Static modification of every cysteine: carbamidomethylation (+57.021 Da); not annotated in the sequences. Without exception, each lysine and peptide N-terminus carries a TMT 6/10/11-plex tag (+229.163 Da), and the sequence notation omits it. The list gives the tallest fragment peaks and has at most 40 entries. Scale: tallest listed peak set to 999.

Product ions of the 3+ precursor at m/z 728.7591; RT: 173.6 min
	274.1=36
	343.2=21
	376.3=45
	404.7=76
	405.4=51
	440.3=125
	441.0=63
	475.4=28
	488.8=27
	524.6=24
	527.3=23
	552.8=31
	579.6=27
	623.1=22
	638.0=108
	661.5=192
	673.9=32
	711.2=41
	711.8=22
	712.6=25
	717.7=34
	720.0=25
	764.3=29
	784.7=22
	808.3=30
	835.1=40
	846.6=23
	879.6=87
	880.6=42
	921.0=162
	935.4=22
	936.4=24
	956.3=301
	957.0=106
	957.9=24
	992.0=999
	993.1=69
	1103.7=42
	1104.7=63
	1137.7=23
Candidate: LPSPLAAPAPLQAALQAAAPS - very likely
Modified residues: only the fixed ones; Chemical formula: C97[13C]4H167N24[15N]O28; Calculated monoisotopic mass: 2183.2517 Da; Precursor mass error: +1.7 ppm; Explained intensity: 59%; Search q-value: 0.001; Source protein: RING-type domain-containing protein (PAPYR_2627, A0ABQ8UUW8); Protein positions: 1797-1817; Species: Paratrimastix pyriformis; Residues whose order the peaks leave open: P4-A6, P8-A9, P10-A17, P20-S21
Peak assignments: 274.1 = y3+ | 343.2 = b1+ | 440.3 = b2+ | 527.3 = b3+ | 720.0 = b13-H2O++ | 808.3 = b6+ | 879.6 = b7+ | 880.6 = b7+ M+1 | 921.0 = b17++ | 956.3 = b18++ | 992.0 = b19++ | 1137.7 = y12+

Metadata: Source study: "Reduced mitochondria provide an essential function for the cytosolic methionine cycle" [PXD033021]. Species of origin: Paratrimastix pyriformis. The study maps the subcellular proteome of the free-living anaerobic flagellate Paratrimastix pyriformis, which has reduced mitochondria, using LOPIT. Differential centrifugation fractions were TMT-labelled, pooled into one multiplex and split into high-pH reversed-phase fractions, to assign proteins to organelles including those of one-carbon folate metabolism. Sample details: material: cells; tmt channels: differential centrifugation subcellular fractions (LOPIT). Proteins were subjected to digestion with trypsin. Run on Orbitrap Fusion, fragmented with CID. Fragment m/z values are accurate only to about 0.5.